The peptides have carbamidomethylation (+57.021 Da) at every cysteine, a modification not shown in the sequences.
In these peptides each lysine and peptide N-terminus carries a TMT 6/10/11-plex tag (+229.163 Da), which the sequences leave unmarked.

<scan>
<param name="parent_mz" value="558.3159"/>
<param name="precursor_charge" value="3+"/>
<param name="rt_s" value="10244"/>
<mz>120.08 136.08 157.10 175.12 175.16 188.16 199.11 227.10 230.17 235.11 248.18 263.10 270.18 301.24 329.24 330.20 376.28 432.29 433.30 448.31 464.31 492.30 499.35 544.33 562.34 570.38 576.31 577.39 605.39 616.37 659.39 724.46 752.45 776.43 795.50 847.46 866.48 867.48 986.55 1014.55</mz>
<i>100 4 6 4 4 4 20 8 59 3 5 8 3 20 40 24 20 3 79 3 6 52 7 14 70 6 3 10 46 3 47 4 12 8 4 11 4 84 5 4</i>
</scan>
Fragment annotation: 120.08 [Imm-F], 867.48 [b5+], 433.30 [y2+], 562.34 [y3+], 230.17 [tag ion], 492.30 [b2+], 659.39 [y4+], 605.39 [b3+], 329.24 [b1+], 330.20 [y4++], 301.24 [a1+], 376.28 [y1+], 199.11 [int(PE-CO)], 544.33 [y3-H2O+], 752.45 [b4+], 577.39 [a3+], 263.10 [int(FD)], 227.10 [int(PE)], 464.31 [a2+], 986.55 [a6+], 136.08 [Imm-Y], 1014.55 [b6+], 724.46 [a4+], 235.11 [int(FD-CO)]
Assignment: VYLFDFPEGK (0.99)
Theoretical neutral mass: 1671.9278 Da; Mass error: -1.1 ppm; Bond coverage: 9 of 9; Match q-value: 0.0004; From protein: Semaphorin-7A (SEMA7A, O75326); Taxon: Homo sapiens; Measured neutral mass: 1671.926 Da; Order not fixed by the main ion series: none

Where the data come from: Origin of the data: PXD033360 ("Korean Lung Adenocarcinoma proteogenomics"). The sample was obtained from Homo sapiens. Sample details: material: lung tissue; clinical group: never-smoker lung adenocarcinoma without EGFR or ALK alteration; extract: tryptic peptides, high-pH reversed-phase fraction, global proteome; fraction: 18. Digestion: trypsin. Fragmentation: HCD; instrument: Q Exactive.